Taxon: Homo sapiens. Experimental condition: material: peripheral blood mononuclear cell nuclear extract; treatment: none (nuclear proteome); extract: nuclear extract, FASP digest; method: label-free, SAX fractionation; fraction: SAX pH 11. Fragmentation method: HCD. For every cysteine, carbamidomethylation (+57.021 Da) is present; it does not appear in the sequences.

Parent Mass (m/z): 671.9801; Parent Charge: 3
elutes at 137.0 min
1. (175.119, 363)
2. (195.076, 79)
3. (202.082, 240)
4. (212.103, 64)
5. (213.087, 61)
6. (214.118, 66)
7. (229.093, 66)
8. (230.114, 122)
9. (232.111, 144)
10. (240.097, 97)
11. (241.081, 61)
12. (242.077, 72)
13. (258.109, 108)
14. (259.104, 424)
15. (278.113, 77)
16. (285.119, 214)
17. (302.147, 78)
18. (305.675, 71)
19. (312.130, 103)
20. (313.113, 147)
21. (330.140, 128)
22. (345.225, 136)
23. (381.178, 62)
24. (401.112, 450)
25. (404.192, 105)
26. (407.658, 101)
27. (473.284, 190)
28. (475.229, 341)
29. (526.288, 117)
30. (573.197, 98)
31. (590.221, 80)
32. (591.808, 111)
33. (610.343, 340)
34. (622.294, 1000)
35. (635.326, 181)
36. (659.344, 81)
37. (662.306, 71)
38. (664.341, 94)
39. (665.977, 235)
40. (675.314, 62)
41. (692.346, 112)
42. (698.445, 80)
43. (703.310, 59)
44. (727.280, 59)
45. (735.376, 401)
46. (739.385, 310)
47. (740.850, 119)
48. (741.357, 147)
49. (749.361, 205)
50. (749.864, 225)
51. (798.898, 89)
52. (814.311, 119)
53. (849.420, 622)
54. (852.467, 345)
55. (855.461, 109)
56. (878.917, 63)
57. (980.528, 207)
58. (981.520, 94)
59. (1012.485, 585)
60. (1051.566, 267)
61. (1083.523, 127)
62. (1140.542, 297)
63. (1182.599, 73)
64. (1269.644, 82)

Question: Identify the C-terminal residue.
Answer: R (arginine).

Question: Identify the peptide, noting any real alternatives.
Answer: {"QECVNNSMAQLEHQAVR": 0.99}

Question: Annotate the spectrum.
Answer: 175.119: y1, 202.082: int. NS, 214.118: int. VN, 229.093: int. NN, 230.114: a2, 240.097: b2-H2O, 241.081: b2-NH3, 258.109: b2, 305.675: y5^2, 345.225: y3, 401.112: b3-NH3, 473.284: y4, 526.288: y9^2, 591.808: y10^2, 610.343: y5, 635.326: y11^2, 665.977: prec-H2O^3, 692.346: y12^2, 727.280: b6-H2O, 739.385: y6, 740.850: y13-NH3^2, 741.357: y13-NH3^2 iso1, 749.361: y13^2, 749.864: y13^2 iso1, 798.898: y14^2, 814.311: b7-H2O, 852.467: y7, 878.917: y15^2, 980.528: y8, 1051.566: y9, 1182.599: y10, 1269.644: y11